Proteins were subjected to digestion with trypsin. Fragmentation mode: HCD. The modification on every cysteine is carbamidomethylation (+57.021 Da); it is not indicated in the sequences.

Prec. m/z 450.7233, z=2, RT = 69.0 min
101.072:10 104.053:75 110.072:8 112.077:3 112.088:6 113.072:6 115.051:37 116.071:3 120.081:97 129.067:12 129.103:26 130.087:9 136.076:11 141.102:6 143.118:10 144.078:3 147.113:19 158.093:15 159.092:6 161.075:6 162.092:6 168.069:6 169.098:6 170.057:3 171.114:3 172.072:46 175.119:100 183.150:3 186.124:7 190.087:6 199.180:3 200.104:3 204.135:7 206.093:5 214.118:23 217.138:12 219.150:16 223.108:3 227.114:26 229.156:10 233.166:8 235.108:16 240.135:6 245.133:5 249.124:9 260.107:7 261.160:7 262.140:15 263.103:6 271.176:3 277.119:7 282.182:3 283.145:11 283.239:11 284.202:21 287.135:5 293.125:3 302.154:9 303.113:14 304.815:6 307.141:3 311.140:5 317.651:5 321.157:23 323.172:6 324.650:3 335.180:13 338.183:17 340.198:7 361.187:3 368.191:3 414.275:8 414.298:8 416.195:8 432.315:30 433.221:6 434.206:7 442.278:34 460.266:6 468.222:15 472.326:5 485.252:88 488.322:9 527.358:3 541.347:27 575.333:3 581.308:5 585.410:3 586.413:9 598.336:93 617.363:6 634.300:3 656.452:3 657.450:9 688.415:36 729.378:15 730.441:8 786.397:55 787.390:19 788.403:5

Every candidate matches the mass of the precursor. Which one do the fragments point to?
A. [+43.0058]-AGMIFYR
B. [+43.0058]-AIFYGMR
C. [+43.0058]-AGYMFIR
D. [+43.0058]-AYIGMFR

Best fit: A
b and y ions that find a matching peak: 10 for A, 3 for B, 5 for C and 3 for D.

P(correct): 99%
Fragment annotation:
104.053  imm(M)
112.088  imm(R-NH3)
115.051  b1
120.081  imm(F)
136.076  imm(Y)
144.078  a2
158.093  y1-NH3
172.072  b2
175.119  y1
217.138  internal MI-CO
233.166  internal IF-CO
245.133  internal MI
261.160  internal IF
283.145  internal FY-CO
302.154  internal GMI
303.113  b3
311.140  internal FY
321.157  y2-NH3
338.183  y2
416.195  b4
468.222  y3-NH3
485.252  y3
581.308  y4-NH3
598.336  y4
729.378  y5
786.397  y6